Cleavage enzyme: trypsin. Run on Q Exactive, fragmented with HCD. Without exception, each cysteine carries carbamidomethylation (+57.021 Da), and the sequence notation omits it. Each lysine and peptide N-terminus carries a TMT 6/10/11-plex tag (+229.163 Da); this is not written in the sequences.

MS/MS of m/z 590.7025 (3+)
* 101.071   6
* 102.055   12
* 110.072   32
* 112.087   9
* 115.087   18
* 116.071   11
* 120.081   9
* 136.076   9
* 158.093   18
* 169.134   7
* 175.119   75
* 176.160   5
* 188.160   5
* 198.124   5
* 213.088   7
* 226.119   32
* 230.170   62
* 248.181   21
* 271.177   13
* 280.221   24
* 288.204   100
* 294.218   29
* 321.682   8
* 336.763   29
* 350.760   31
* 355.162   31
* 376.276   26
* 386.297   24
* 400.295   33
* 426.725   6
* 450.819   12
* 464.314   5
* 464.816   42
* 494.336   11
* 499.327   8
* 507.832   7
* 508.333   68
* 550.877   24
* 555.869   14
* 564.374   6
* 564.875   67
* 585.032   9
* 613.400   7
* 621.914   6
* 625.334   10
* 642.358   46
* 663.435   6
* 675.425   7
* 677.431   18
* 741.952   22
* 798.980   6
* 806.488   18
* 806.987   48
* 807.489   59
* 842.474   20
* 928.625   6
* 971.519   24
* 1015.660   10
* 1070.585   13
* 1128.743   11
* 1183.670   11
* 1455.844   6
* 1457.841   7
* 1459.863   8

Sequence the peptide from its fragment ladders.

The precursor ion (m/z 590.7025, charge 3+) has a neutral mass of 1769.086 Da.

y series from the C-terminal end, starting value H2O + H+ (19.018):
y1 175.119: +156.101 = R
y2 288.204: +113.085 = L/I
y(n) 642.358: +354.154 = a stretch that the mass alone does not identify
y(n) 842.474: +200.116 = a gap consistent with L/I + S, or T + V
y(n) 971.519: +129.045 = E
y(n) 1070.585: +99.066 = V
y(n) 1183.670: +113.085 = L/I
Step from the final y ion to the whole peptide (MH+): 586.42 = K(+229.16) with the terminal +229.16

b series (read from the N-terminus; start 1.007, a proton):
b(n) 928.625: +927.618 = a stretch that the mass alone does not identify
b(n) 1015.660: +87.035 = S
b(n) 1128.743: +113.083 = L/I

These singly charged ions give only part of the sequence: KLVESL<gap 354.154>LR. Leu and Ile weigh the same, so both are written L.

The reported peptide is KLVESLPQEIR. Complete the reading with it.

354.154 Da is PQE, whose residues add up to 354.154.
Its calculated mass is 1769.082 Da, and the precursor gives 1769.086.

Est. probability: 0.99
Matched peaks:
  288.204 y2
  175.119 y1
  508.333 b5^2
  564.875 b6^2
  230.170 cleaved tag
  642.358 y5
  464.816 b4^2
  400.295 b3^2
  226.119 internal-PQ
  355.162 internal-PQE
  350.760 b2^2
  294.218 b1^2
  971.519 y8
  741.952 b9^2
  842.474 y7
  158.093 y1-NH3
  677.431 b8^2
  555.869 b6-H2O^2
  1070.585 y9
  271.177 y2-NH3
  102.055 imm. E
  1183.670 y10
  1128.743 b6
  625.334 y5-NH3
  1015.660 b5
  112.087 imm. R-NH3
  585.032 parent-NH3^3
  321.682 y5^2
  499.327 b5-H2O^2
  613.400 b7^2
  928.625 b4
  101.071 imm. Q
  198.124 internal-PQ-CO